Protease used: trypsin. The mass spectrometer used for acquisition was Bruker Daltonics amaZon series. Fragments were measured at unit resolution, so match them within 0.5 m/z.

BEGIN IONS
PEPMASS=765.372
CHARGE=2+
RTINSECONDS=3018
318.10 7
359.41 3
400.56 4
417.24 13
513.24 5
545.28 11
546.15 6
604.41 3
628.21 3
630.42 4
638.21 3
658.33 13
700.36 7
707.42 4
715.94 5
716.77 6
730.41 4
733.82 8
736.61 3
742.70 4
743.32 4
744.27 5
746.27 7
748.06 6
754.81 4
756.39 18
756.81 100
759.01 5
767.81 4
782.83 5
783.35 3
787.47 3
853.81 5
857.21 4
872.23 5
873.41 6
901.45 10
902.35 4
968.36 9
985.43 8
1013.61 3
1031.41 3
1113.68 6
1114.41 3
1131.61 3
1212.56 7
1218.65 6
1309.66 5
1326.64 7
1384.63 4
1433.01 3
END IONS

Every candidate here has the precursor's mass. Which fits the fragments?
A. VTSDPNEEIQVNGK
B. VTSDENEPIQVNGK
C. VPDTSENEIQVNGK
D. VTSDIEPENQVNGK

Selected: C, VPDTSENEIQVNGK. b and y ions matched to peaks: 12 for A, 10 for B, 14 for C and 9 for D.

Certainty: 99%
Identified fragments: 756.81 precursor-H2O²⁺, 658.33 y6, 417.24 y4, 545.28 y5, 901.45 y8, 968.36 b9-NH3, 985.43 b9, 318.10 y3, 1326.64 b12, 1212.56 b11, 1218.65 y11, 715.94 y13²⁺, 1309.66 b12-NH3, 872.23 b8, 902.35 y8 isotope, 743.32 b7, 787.47 y7